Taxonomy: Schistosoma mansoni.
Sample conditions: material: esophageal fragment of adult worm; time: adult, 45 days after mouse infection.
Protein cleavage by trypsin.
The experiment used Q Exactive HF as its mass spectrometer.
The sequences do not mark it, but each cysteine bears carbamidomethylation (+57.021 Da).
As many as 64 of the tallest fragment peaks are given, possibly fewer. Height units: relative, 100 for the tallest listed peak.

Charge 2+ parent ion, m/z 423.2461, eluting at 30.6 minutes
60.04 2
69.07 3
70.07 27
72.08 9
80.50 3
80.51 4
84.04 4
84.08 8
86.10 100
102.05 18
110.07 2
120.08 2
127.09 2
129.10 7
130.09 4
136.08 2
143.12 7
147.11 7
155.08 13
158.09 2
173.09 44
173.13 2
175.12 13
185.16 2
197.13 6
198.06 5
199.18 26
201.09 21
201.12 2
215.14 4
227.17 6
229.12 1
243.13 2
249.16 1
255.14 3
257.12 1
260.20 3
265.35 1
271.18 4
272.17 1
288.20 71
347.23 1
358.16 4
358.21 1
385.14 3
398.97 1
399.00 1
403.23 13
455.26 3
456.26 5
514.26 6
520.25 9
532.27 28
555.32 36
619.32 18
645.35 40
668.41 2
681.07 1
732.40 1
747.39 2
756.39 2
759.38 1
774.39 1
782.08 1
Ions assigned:
175.12  y_1
272.17  y_2
520.25  y_4
619.32  y_5
732.40  y_6
227.17  b_2
158.09  y_1-17
255.14  y_2-17
456.26  y_4-64
555.32  y_5-64
668.41  y_6-64
199.18  a_2
70.07  P immonium
72.08  V immonium
86.10  L/I immonium
Putative peptide: LIVTM[Oxidation]PR
Reliability: 0.90
Chemical formula: C37H68N10O10S | Explained intensity: 41% | Cleavages seen: 5 of 6 | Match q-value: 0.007
Probable co-eluting peptide: AEIEDIR/2 at m/z 423.22, with b_2 201.09, y_2 288.20, y_3 403.23, y_4 532.27, y_5 645.35, y_6 774.39